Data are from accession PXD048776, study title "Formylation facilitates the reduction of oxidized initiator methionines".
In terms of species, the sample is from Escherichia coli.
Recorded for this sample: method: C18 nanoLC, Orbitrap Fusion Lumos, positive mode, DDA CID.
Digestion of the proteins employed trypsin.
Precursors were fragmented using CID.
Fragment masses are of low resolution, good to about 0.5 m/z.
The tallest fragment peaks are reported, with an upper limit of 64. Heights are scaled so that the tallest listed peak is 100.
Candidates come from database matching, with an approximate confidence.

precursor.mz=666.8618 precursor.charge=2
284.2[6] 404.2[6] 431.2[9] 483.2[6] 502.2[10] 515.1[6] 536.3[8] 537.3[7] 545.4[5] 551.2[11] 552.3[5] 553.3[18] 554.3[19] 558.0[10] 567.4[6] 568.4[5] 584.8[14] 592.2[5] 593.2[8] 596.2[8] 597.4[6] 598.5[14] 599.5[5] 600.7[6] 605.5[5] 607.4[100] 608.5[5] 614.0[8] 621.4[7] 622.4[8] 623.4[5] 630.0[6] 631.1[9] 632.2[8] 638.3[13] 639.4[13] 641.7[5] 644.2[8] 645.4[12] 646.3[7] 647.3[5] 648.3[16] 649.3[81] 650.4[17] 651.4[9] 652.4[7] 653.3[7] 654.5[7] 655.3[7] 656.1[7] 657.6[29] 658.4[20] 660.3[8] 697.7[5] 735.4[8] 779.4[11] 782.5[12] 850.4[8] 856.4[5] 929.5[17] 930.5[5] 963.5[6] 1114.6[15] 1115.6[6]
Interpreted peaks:
ion	m/z
y(4)	404.2
y(5)	551.2
y(7)	779.4
y(8)	850.4
y(9)	963.5
b(4)	483.2
b(5)	554.3
b(7)	782.5
b(8)	929.5
b(10)	1114.6
b(5)-18	536.3
y(5) 13C	552.3
b(8) 13C	930.5
b(10) 13C	1115.6
Potential peptides:
- QQILADLFGQVT [99%]
Mods: none | Molecular formula: C60H97N15O19 | Backbone bonds with an ion: 6 of 11 | Protein match: Maltose O-acetyltransferase (maa, P77791) | Taxon: Escherichia coli | Neutral mass: 1331.709 Da | Cleavage: one end was not made by the enzyme | Residues the ladder does not order: Q1-I3, D6-L7, G9-Q10, V11-T12